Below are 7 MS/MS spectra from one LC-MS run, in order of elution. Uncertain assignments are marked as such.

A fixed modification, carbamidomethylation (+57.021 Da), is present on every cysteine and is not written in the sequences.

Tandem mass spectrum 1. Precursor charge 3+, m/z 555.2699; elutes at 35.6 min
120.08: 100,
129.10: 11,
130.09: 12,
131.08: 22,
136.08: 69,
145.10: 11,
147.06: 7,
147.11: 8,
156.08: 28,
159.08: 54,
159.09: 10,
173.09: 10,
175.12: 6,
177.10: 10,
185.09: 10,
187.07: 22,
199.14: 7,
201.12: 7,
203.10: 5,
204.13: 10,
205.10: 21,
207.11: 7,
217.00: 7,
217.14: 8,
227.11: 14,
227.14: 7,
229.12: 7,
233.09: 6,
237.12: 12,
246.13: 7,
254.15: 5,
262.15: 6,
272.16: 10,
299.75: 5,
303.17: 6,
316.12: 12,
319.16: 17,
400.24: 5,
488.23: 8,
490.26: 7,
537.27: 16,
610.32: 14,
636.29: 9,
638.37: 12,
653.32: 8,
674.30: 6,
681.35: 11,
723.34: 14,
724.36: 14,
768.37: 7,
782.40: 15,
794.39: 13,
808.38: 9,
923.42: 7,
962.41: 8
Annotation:
- y1, 147.11
- y2, 204.13
- y3, 319.16
- y4, 490.26
- y5, 653.32
- y6, 724.36
- b2, 159.08
- b3, 272.16
- y1-H2O, 129.10
- y1-NH3, 130.09
- y4-NH3 2+, 237.12
- y7-NH3, 808.38
- b3-H2O, 254.15
- a2, 131.08
- imm(Y), 136.08
Sequences that fit:
  SALMTTAYTAYK(+43.01)DGK	fairly high, 85%
Bond coverage: 8 of 14
Organism: Olea europaea
Stretches of unproven order: S1-A2, M4-T9

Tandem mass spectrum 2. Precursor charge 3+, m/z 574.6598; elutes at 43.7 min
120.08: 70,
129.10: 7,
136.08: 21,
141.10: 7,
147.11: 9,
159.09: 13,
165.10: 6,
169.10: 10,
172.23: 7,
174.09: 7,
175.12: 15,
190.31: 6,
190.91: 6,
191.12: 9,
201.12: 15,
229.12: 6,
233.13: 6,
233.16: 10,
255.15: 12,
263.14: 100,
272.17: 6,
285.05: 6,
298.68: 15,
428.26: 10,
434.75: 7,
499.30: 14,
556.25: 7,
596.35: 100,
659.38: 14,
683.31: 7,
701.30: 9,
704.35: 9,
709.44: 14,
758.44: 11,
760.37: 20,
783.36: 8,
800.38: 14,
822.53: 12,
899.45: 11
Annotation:
- y1, 175.12
- y2, 272.17
- y4, 428.26
- y5, 499.30
- y6, 596.35
- y6 2+, 298.68
- y7, 709.44
- y8, 822.53
- b7, 701.30
- b8, 800.38
- b9, 899.45
- y2-NH3, 255.15
- b7-H2O, 683.31
- b8-NH3, 783.36
Sequences that fit:
  QALEGSDVVIIPAGVPR at M+1	high, 99%
Bond coverage: 9 of 16
Stretches of unproven order: Q1-D7, G14-V15

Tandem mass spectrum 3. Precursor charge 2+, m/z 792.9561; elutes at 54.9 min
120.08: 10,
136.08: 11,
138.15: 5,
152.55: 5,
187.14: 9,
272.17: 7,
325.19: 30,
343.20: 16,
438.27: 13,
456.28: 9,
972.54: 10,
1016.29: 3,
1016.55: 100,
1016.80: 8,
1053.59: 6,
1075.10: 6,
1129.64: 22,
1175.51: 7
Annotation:
- y2, 272.17
- y9, 1016.55
- y10, 1129.64
- b4, 343.20
- b5, 456.28
- b4-H2O, 325.19
- b5-H2O, 438.27
- imm(F), 120.08
Sequences that fit:
  AGITILPLFSQATPR	fairly high, 90%
Bond coverage: 4 of 14
Organism: Olea europaea
Stretches of unproven order: A1-T4, P7-T13, P14-R15

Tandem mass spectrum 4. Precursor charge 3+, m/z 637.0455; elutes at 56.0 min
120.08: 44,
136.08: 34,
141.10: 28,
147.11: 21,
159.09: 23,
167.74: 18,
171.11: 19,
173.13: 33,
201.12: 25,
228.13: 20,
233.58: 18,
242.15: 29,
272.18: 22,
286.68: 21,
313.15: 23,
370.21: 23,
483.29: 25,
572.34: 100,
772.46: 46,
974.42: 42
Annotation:
- y1, 147.11
- y5, 572.34
- y5 2+, 286.68
- y7, 772.46
- b2, 171.11
- b3, 242.15
- b5, 370.21
- b6, 483.29
- int. SL-CO, 173.13
- int. SL, 201.12
- int. GLG, 228.13
- int. PSQ, 313.15
Sequences that fit:
  IGAAGLLGLGGGSLSLPSQIK	fairly high, 90%
Bond coverage: 7 of 20
Organism: Olea europaea
Stretches of unproven order: I1-G2, A4-G5, L7-L14, S15-L16, P17-I20

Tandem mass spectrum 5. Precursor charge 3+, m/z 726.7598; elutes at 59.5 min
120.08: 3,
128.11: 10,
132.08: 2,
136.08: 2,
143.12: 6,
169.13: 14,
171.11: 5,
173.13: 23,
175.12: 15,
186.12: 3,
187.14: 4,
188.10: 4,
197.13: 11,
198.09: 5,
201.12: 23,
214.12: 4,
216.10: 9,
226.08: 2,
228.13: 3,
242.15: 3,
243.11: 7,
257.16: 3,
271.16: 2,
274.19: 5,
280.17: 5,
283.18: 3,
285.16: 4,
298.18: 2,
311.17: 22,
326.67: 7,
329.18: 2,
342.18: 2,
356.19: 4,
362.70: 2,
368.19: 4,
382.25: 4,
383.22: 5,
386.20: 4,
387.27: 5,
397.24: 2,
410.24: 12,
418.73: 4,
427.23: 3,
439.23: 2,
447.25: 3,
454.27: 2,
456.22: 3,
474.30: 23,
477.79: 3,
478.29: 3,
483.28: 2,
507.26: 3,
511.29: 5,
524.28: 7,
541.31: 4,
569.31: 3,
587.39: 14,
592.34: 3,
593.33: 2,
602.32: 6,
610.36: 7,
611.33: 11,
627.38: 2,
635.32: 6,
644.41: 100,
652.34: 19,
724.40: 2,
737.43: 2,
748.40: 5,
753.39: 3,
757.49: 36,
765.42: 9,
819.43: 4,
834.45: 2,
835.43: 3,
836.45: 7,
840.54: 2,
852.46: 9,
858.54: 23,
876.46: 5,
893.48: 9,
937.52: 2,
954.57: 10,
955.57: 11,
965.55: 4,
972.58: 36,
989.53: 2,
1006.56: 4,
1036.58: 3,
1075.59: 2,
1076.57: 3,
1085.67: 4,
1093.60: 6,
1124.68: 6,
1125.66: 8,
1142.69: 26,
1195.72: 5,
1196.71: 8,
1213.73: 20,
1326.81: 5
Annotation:
- y1, 175.12
- y2, 274.19
- y3, 387.27
- y4, 474.30
- y5, 587.39
- y6, 644.41
- y7, 757.49
- y8, 858.54
- y9, 972.58
- y10, 1085.67
- y11, 1142.69
- y12, 1213.73
- y13, 1326.81
- b2, 201.12
- b3, 298.18
- b4, 397.24
- b5, 511.29
- b6, 610.36
- b7, 724.40
- b8, 852.46
- b9, 965.55
- b10, 1036.58
- b11, 1093.60
- y2-NH3, 257.16
- y6-NH3, 627.38
- y8-H2O, 840.54
- y9-H2O, 954.57
- y9-NH3, 955.57
- y9-H2O 2+, 477.79
- y9-NH3 2+, 478.29
- y11-H2O, 1124.68
- y11-NH3, 1125.66
- y12-H2O, 1195.72
- y12-NH3, 1196.71
- b3-H2O, 280.17
- b6-H2O, 592.34
- b6-NH3, 593.33
- b8-H2O, 834.45
- b8-NH3, 835.43
- b11-H2O, 1075.59
- b11-NH3, 1076.57
- a2, 173.13
- int. GL-CO, 143.12
- int. PV-CO, 169.13
- int. GL, 171.11
- int. VN-CO, 186.12
- int. NT-CO, 188.10
- int. PV, 197.13
- int. NT-H2O, 198.09
- int. VN, 214.12
- int. NT, 216.10
- int. LN, 228.13
- int. QL, 242.15
- int. NQ, 243.11
- int. GLN, 285.16
- int. PVN, 311.17
- int. LNT, 329.18
- int. VNQ, 342.18
- int. NQL, 356.19
- int. GLNT, 386.20
- int. PVNV, 410.24
- int. VNVN, 427.23
- int. NVNQ, 456.22
- int. PVNVN, 524.28
- int. PVNVNQ, 652.34
Sequences that fit:
  VTPVNVNQLAGLNTLGISLVR	medium, 75%

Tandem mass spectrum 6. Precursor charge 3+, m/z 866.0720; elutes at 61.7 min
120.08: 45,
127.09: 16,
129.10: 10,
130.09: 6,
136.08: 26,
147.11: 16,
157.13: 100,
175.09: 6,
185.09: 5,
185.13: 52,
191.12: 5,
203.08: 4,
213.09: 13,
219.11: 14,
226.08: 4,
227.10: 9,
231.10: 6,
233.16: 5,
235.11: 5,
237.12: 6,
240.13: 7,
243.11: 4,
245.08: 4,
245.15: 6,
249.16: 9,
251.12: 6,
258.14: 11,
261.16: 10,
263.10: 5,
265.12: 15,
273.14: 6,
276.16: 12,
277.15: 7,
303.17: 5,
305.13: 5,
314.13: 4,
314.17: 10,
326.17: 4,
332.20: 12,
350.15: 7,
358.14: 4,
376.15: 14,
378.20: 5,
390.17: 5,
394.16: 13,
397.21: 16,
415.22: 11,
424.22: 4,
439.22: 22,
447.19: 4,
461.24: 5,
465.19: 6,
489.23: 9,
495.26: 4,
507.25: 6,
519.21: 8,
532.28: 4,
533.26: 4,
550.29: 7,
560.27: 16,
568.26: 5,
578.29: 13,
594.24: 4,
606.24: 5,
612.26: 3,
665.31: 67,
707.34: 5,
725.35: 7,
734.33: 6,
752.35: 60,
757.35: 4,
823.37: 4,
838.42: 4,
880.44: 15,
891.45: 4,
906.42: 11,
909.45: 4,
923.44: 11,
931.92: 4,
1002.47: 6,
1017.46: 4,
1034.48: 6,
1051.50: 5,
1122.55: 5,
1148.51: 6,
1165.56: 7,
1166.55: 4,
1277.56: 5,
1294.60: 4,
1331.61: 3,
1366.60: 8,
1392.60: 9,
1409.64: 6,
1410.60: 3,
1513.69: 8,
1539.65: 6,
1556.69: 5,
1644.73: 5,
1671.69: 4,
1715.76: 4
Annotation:
- y1, 147.11
- y2, 276.16
- y3, 439.22
- y4, 568.26
- y5, 665.31
- y6, 752.35
- y7, 923.44
- y8, 1051.50
- y9, 1165.56
- y10, 1294.60
- y11, 1409.64
- y12, 1556.69
- b2, 185.13
- b3, 314.17
- b4, 415.22
- b5, 578.29
- b7, 838.42
- b8, 909.45
- y1-H2O, 129.10
- y1-NH3, 130.09
- y2-H2O, 258.14
- y6-H2O, 734.33
- y7-NH3, 906.42
- y8-NH3, 1034.48
- y9-NH3, 1148.51
- y10-NH3, 1277.56
- y11-NH3, 1392.60
- y12-NH3, 1539.65
- b4-H2O, 397.21
- b5-H2O, 560.27
- b8-H2O, 891.45
- a2, 157.13
- a5, 550.29
- int. AM-CO, 175.09
- int. SP, 185.09
- int. FA-CO, 191.12
- int. AM, 203.08
- int. ET-H2O, 213.09
- int. FA, 219.11
- int. PE, 227.10
- int. ET, 231.10
- int. IF-CO, 233.16
- int. FD-CO, 235.11
- int. TY-CO, 237.12
- int. NQ, 243.11
- int. DE, 245.08
- int. YI-CO, 249.16
- int. IF, 261.16
- int. FD, 263.10
- int. TY, 265.12
- int. YI, 277.15
- int. SPE, 314.13
- int. IFA, 332.20
- int. FAM, 350.15
- int. TYI, 378.20
- int. PEY, 390.17
- int. YIF, 424.22
- int. YIFA, 495.26
- int. IETY, 507.25
- int. PEYE, 519.21
- imm(F), 120.08
- imm(Y), 136.08
Sequences that fit:
  AIETYIFAMFDENQK(+43.01)SPEYEK	fairly high, 90%
Bond coverage: 18 of 20
Organism: Olea europaea
Stretches of unproven order: A1-I2, I6-F7

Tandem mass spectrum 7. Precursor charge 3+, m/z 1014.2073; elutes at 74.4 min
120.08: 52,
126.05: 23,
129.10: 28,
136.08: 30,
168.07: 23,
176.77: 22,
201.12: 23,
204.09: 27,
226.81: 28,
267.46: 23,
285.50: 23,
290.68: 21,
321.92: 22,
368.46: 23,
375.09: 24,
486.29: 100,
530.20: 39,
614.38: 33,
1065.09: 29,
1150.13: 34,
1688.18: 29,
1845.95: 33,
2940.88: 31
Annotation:
- y4, 486.29
- y5, 614.38
- y16, 1845.95
- y19 2+, 1065.09
- y21 2+, 1150.13
- b5, 530.20
- y1-H2O, 129.10
- int. LS, 201.12
- imm(F), 120.08
Sequences that fit:
  N(+0.98)GVEEVLGLGLLSEFEQQGLEALKPELK	low, 60%

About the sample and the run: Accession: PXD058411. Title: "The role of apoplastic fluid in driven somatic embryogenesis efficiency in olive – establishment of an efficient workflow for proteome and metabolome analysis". The material is from Olea europaea subsp. europaea. The study develops a workflow to analyse proteins and metabolites secreted by olive embryogenic cultures into their liquid conditioned medium, to explore factors affecting somatic embryogenesis competence. Secreted proteins were concentrated by lyophilization, precipitated, and identified by LC-MS/MS, while metabolites were profiled by NMR against fresh control medium. The proteins had been digested by trypsin. The mass spectrometer was Orbitrap Exploris 240.